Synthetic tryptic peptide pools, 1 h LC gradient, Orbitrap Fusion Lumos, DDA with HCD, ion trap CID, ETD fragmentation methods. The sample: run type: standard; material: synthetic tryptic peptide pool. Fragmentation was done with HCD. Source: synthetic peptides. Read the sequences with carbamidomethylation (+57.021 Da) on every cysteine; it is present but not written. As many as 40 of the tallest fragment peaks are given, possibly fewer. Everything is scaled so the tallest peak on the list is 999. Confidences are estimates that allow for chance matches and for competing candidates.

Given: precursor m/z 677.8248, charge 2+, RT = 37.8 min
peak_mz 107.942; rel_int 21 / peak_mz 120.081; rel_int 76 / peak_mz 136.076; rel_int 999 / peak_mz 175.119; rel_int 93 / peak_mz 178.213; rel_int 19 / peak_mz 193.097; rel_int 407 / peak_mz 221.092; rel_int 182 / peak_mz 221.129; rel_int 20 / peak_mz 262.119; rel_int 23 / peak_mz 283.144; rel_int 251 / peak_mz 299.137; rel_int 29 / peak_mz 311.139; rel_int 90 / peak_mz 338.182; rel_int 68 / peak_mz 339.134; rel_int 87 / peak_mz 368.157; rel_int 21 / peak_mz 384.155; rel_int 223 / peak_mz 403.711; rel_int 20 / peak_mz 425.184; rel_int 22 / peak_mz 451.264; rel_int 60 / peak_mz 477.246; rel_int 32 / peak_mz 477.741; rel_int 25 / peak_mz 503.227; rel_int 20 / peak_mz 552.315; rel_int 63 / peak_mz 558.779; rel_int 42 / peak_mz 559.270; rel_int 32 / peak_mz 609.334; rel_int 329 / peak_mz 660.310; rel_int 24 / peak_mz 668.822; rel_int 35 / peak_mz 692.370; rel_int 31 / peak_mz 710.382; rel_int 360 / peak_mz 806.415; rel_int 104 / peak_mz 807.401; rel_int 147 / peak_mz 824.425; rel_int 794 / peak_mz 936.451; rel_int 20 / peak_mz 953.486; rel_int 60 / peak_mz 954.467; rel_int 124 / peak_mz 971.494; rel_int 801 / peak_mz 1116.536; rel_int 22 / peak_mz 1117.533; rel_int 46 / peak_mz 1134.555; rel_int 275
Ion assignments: y1 at 175.119 | y2 at 338.182 | y3 at 451.264 | y4 at 552.315 | y5 at 609.334 | y6 at 710.382 | y7 at 824.425 | y8 at 971.494 | y9 at 1134.555 | b2 at 221.092 | b3 at 384.155 | y6-H2O at 692.370 | y7-H2O at 806.415 | y7-NH3 at 807.401 | y7-H2O++ at 403.711 | y8-H2O at 953.486 | y8-NH3 at 954.467 | y8-H2O++ at 477.246 | y8-NH3++ at 477.741 | y9-H2O at 1116.536 | y9-NH3 at 1117.533 | y9-H2O++ at 558.779 | y9-NH3++ at 559.270 | a2 at 193.097 | p-H2O++ at 668.822 | internal FN at 262.119 | internal YF-CO at 283.144 | internal YF at 311.139 | internal YFN at 425.184 | imm(F) at 120.081 | imm(Y) at 136.076
Candidate peptides:
1) GYYFNTGTLYR (confident, 99%)
Mods: none
Formula: C64H87N15O18
Intensity explained: 96%
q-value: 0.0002
Measured neutral mass: 1353.635 Da